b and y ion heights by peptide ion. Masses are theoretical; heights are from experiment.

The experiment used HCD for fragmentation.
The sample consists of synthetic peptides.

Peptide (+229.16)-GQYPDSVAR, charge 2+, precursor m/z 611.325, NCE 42
<pre>
175.1190 -> 640 y1
246.1561 -> 80 y2
287.1917 -> 170 b1
345.2245 -> 50 y3
415.2502 -> 510 b2
432.2565 -> 1000 y4
547.2834 -> 20 y5
578.3136 -> 550 b3
644.3362 -> 160 y6
675.3663 -> 10 b4
790.3933 -> 400 b5
807.3995 -> 70 y7
877.4253 -> 220 b6
935.4581 -> 20 y8
976.4937 -> 50 b7
</pre>

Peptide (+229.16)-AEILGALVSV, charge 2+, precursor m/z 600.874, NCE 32
<pre>
118.0863 -> 30 y1
205.1183 -> 290 y2
304.1867 -> 40 y3
430.2499 -> 30 b2
543.3340 -> 80 b3
656.4180 -> 80 b4
713.4395 -> 300 b5
784.4766 -> 1000 b6
897.5607 -> 650 b7
996.6291 -> 110 b8
</pre>

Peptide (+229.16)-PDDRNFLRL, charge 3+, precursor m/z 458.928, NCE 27
<pre>
357.1926 -> 24 b4++
409.7534 -> 119 y6++
442.2499 -> 548 b2
467.2669 -> 1000 y7++
557.2769 -> 48 b3
</pre>

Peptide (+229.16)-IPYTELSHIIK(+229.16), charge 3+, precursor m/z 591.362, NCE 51
<pre>
343.2543 -> 1000 b1
376.2757 -> 620 y1
440.3070 -> 50 b2
489.3598 -> 590 y2
602.4438 -> 190 y3
603.3704 -> 160 b3
704.4180 -> 120 b4
739.5027 -> 20 y4
833.4606 -> 240 b5
946.5447 -> 40 b6
1033.5768 -> 10 b7
</pre>

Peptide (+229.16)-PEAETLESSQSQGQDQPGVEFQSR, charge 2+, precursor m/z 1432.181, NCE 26
<pre>
175.1190 -> 90 y1
262.1510 -> 80 y2
390.2096 -> 80 y3
456.2656 -> 200 b2
527.3027 -> 90 b3
537.2780 -> 210 y4
656.3453 -> 210 b4
666.3206 -> 200 y5
757.3929 -> 100 b5
822.4105 -> 60 y7
870.4770 -> 180 b6
919.4632 -> 620 y8
999.5196 -> 310 b7
1047.5217 -> 1000 y9
1086.5516 -> 80 b8
1162.5487 -> 100 y10
1301.6422 -> 80 b10
1347.6288 -> 100 y12
1388.6743 -> 60 b11
1516.7328 -> 70 b12
1562.7194 -> 60 y14
1816.8398 -> 230 b15
1944.8984 -> 80 b16
</pre>

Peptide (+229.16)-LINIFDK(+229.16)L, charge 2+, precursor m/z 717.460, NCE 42
<pre>
343.2543 -> 1000 b1
456.3383 -> 390 b2
489.3598 -> 690 y2
570.3813 -> 640 b3
604.3867 -> 120 y3
683.4653 -> 220 b4
751.4551 -> 370 y4
830.5338 -> 80 b5
864.5392 -> 100 y5
945.5607 -> 260 b6
978.5822 -> 180 y6
1091.6663 -> 130 y7
</pre>

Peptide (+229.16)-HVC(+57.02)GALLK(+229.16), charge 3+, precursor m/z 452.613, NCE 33
<pre>
233.6524 -> 30 b2++
245.1835 -> 30 y2++
313.6677 -> 160 b3++
342.1785 -> 640 b4++
367.2291 -> 570 b1
376.2757 -> 980 y1
377.6970 -> 200 b5++
466.2975 -> 260 b2
489.3598 -> 1000 y2
602.4438 -> 360 y3
626.3282 -> 30 b3
673.4810 -> 60 y4
683.3497 -> 210 b4
730.5024 -> 110 y5
754.3868 -> 410 b5
867.4708 -> 80 b6
</pre>

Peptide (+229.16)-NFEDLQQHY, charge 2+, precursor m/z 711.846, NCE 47
<pre>
319.1401 -> 90 y2
344.2131 -> 220 b1
491.2816 -> 150 b2
620.3242 -> 170 b3
735.3511 -> 1000 b4
848.4351 -> 100 b5
976.4937 -> 40 b6
</pre>

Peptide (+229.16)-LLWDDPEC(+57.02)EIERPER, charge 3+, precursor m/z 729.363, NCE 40
<pre>
175.1190 -> 460 y1
279.1613 -> 100 y4++
304.1616 -> 20 y2
343.2543 -> 580 b1
343.6826 -> 10 y5++
400.2247 -> 120 y6++
401.2143 -> 350 y3
456.3383 -> 440 b2
464.7460 -> 20 y7++
544.7613 -> 220 y8++
557.3154 -> 70 y4
609.2826 -> 40 y9++
642.4177 -> 100 b3
657.8090 -> 1000 y10++
686.3580 -> 30 y5
715.3224 -> 40 y11++
757.4446 -> 310 b4
799.4421 -> 30 y6
865.8755 -> 20 y13++
872.4716 -> 610 b5
893.4376 -> 20 b12++
928.4847 -> 20 y7
1088.5153 -> 20 y8
1098.5669 -> 40 b7
1314.6107 -> 30 y10
</pre>

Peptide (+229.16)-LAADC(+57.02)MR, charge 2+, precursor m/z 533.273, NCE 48
<pre>
175.1190 -> 970 y1
306.1594 -> 170 y2
343.2543 -> 520 b1
414.2914 -> 550 b2
466.1901 -> 990 y3
485.3285 -> 380 b3
581.2170 -> 70 y4
600.3555 -> 1000 b4
652.2542 -> 90 y5
723.2913 -> 170 y6
760.3861 -> 90 b5
</pre>

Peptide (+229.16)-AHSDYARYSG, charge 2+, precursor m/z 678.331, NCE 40
<pre>
163.0713 -> 80 y2
301.2073 -> 660 b1
402.1979 -> 210 b5++
437.7165 -> 140 b6++
438.2662 -> 370 b2
482.2358 -> 90 y4
515.7670 -> 180 b7++
525.2983 -> 90 b3
528.2307 -> 70 y9++
553.2729 -> 150 y5
640.3252 -> 860 b4
716.3362 -> 1000 y6
803.3885 -> 210 b5
831.3632 -> 140 y7
874.4257 -> 170 b6
918.3952 -> 270 y8
1055.4541 -> 230 y9
</pre>

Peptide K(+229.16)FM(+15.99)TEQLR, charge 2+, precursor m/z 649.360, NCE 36
<pre>
175.1190 -> 1000 y1
416.2616 -> 400 y3
505.3336 -> 400 b2
545.3042 -> 200 y4
</pre>

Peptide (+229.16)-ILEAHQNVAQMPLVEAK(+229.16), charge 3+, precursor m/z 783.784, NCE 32
<pre>
343.2543 -> 80 b1
376.2757 -> 250 y1
397.2421 -> 90 b5++
443.2840 -> 90 y6++
447.3128 -> 210 y2
456.3383 -> 30 b2
461.2714 -> 300 b6++
508.8042 -> 30 y7++
518.2928 -> 840 b7++
567.8271 -> 580 b8++
576.3555 -> 310 y3
585.3809 -> 110 b3
603.3456 -> 550 b9++
656.4180 -> 160 b4
667.3749 -> 750 b10++
675.4238 -> 240 y4
732.8951 -> 170 b11++
781.4216 -> 20 b12++
788.5079 -> 90 y5
793.4769 -> 160 b5
837.9636 -> 30 b13++
885.5607 -> 1000 y6
921.5355 -> 50 b6
1016.6012 -> 170 y7
1035.5785 -> 40 b7
1134.6469 -> 50 b8
1144.6598 -> 90 y8
1205.6840 -> 50 b9
1215.6969 -> 120 y9
1333.7426 -> 50 b10
1464.7831 -> 40 b11
</pre>

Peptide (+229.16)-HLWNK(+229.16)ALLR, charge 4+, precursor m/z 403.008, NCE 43
<pre>
175.1190 -> 460 y1
184.1182 -> 120 b1++
288.2030 -> 90 y2
333.6999 -> 30 b3++
367.2291 -> 1000 b1
390.7213 -> 20 b4++
401.2871 -> 70 y3
415.2947 -> 70 y5++
472.3242 -> 320 y4
480.3132 -> 180 b2
565.3558 -> 30 y7++
</pre>